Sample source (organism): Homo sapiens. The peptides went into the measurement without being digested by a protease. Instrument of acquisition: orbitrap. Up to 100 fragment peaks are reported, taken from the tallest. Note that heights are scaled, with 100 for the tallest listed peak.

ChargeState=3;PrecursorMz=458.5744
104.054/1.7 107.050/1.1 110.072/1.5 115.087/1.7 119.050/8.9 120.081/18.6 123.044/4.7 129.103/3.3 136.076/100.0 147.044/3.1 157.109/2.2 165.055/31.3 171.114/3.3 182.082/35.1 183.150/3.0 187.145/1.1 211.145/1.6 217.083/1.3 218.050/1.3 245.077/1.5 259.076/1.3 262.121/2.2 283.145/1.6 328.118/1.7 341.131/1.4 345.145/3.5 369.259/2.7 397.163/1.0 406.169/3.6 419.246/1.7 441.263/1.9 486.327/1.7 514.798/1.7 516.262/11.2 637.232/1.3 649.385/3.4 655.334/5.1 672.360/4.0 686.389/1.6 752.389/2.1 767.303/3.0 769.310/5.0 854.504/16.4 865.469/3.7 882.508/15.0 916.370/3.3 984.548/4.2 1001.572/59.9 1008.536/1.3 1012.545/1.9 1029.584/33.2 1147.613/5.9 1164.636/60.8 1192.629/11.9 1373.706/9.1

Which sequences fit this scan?
RLMDRPIFYY - high

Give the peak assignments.
- immonium Y, 136.076
- a9, 1164.636
- a8, 1001.572
- y1, 182.082
- b8, 1029.584
- immonium F, 120.081
- a7, 854.504
- b7, 882.508
- b9, 1192.629
- b4, 516.262
- p, 1373.706
- b5-NH3, 655.334
- b5, 672.360
- b7-NH3, 865.469
- y2, 345.145
- internal-PI-CO, 183.150
- b6-NH3, 752.389
- b8-NH3, 1012.545
- immonium M, 104.054
- internal-PI, 211.145

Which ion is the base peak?
It is immonium Y at m/z 136.076: the immonium ion of tyrosine.

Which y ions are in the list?
y1 and y2.

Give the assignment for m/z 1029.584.
Identity of m/z 1029.584: b8 - the first 8 residues (RLMDRPIF), charge 1+.

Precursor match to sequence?
+3.8 ppm, based on a calculated m/z of 458.5727.